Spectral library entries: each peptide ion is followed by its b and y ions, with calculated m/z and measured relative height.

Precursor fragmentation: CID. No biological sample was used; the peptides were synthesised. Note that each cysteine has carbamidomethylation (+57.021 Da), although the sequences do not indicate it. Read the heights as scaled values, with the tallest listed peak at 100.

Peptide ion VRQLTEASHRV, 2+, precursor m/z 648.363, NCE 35
598.828, 100.0 y10^2
569.315, 23.8 y5
727.410, 12.9 b6
589.823, 12.6 b10^2
1040.548, 9.1 y9
1022.538, 6.1 b9
799.406, 5.5 y7
885.479, 3.7 b8
912.490, 3.3 y8
798.447, 2.8 b7
498.278, 2.7 y4
256.177, 2.4 b2
497.319, 2.0 b4
698.358, 2.0 y6
511.773, 1.7 b9^2
411.246, 1.7 y3
598.367, 1.0 b5
384.235, 0.9 b3
274.187, 0.7 y2
364.208, 0.3 b6^2
400.206, 0.3 y7^2
285.161, 0.1 y5^2
443.243, 0.1 b8^2
1196.649, 0.1 y10
456.749, 0.1 y8^2
1178.639, 0.1 b10

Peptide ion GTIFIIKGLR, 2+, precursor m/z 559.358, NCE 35
586.404, 100.0 y5
423.782, 88.4 y7^2
699.488, 73.6 y6
345.224, 67.5 y3
480.324, 65.2 y8^2
473.319, 58.1 y4
846.556, 58.0 y7
532.313, 25.0 b5
419.229, 20.8 b4
530.847, 12.3 y9^2
645.397, 9.6 b6
272.160, 8.7 b3
175.119, 8.7 y1
288.203, 7.7 y2
959.640, 6.8 y8
943.598, 6.3 b9
350.247, 5.4 y6^2
830.513, 4.1 b8
472.302, 2.3 b9^2
773.492, 1.9 b7
293.705, 1.7 y5^2
387.250, 1.0 b7^2
159.076, 0.4 b2

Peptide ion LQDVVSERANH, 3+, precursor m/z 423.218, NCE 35
513.752, 100.0 y9^2
242.150, 12.0 b2
577.781, 7.9 y10^2
456.238, 7.2 y8^2
456.245, 7.2 b4
406.704, 4.3 y7^2
357.170, 4.2 y6^2
357.177, 4.2 b3
713.333, 1.5 y6
156.077, 1.2 y1
812.401, 0.7 y7
556.788, 0.6 b10^2
497.258, 0.3 y4
626.300, 0.3 y5
341.157, 0.3 y3
249.133, 0.3 y4^2
270.120, 0.2 y2
555.314, 0.2 b5
171.082, 0.1 y3^2
499.767, 0.1 b9^2
911.469, 0.1 y8
771.388, 0.1 b7
464.248, 0.1 b8^2
642.346, 0.1 b6
998.527, 0.1 b9

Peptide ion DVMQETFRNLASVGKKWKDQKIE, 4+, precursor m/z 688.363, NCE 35
759.750, 100.0 y19^3
630.359, 43.3 y10^2
758.928, 42.5 y13^2
760.420, 31.6 y6
723.409, 31.2 y12^2
868.464, 29.1 b22^3
617.798, 27.5 b10^2
634.030, 23.4 y16^3
716.736, 18.4 y18^3
679.893, 17.1 y11^2
517.298, 14.4 y4
830.769, 14.1 b21^3
561.256, 13.3 b9^2
653.316, 11.7 b11^2
601.848, 11.4 y9^2
602.317, 11.4 b16^3
788.071, 10.7 b20^3
872.491, 10.1 y15^2
946.499, 10.1 y7
632.325, 10.0 y5
603.244, 9.7 b5
707.042, 8.8 b18^3
815.470, 8.7 y14^2
215.103, 7.5 b2
664.344, 6.9 b17^3
358.870, 6.9 y8^3
1121.504, 6.6 b9
482.609, 6.3 y12^3
506.288, 5.5 y13^3
474.202, 5.4 b4
1074.594, 5.4 y8
1074.600, 5.4 y18^2
537.801, 5.2 y8^2
261.145, 4.9 y2
838.925, 4.6 b15^2
696.832, 4.3 b12^2
851.360, 4.3 b7
346.143, 3.8 b3
504.234, 3.8 b8^2
389.239, 3.8 y3
316.171, 3.6 y7^3
879.139, 3.6 y22^3
543.982, 3.4 y14^3
581.997, 3.3 y15^3
559.619, 3.1 b15^3
1007.461, 2.6 b8
746.367, 2.6 b13^2
453.598, 2.4 y11^3
420.575, 1.7 y10^3
259.153, 1.6 y4^2
704.292, 1.3 b6
1234.589, 1.3 b10
401.568, 1.0 y9^3
1305.626, 1.0 b11
1117.573, 0.9 b19^2
1358.779, 0.6 y11
1202.689, 0.5 y9
683.053, 0.4 y17^3
195.123, 0.2 y3^2
1392.658, 0.2 b12
1245.650, 0.2 b21^2

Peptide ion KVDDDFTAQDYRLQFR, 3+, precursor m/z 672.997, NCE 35
895.411, 100.0 y14^2
944.945, 86.7 y15^2
441.751, 86.4 y6^2
722.870, 33.6 y11^2
837.897, 32.5 y13^2
1135.490, 12.4 b10
649.336, 7.6 y10^2
649.780, 7.6 b11^2
563.294, 5.0 y8^2
563.330, 5.0 y4
598.812, 5.0 y9^2
458.225, 4.7 b4
573.251, 4.7 b5
882.494, 4.1 y6
343.198, 2.4 b3
499.264, 1.9 y7^2
727.831, 1.8 b12^2
719.431, 1.5 y5
892.405, 1.5 b8
784.373, 1.4 b13^2
228.171, 1.2 b2
322.187, 1.1 y2
821.368, 1.1 b7
450.246, 1.1 y3
720.320, 1.0 b6
848.402, 1.0 b14^2
921.936, 0.8 b15^2
568.249, 0.7 b10^2
446.706, 0.6 b8^2
1020.463, 0.6 b9
360.219, 0.6 y5^2
997.521, 0.4 y7
411.187, 0.3 b7^2
287.129, 0.2 b5^2
282.169, 0.2 y4^2
225.627, 0.2 y3^2
1298.554, 0.1 b11
1567.739, 0.1 b13
1196.617, 0.1 y9
1125.580, 0.1 y8
1454.655, 0.1 b12
1444.733, 0.1 y11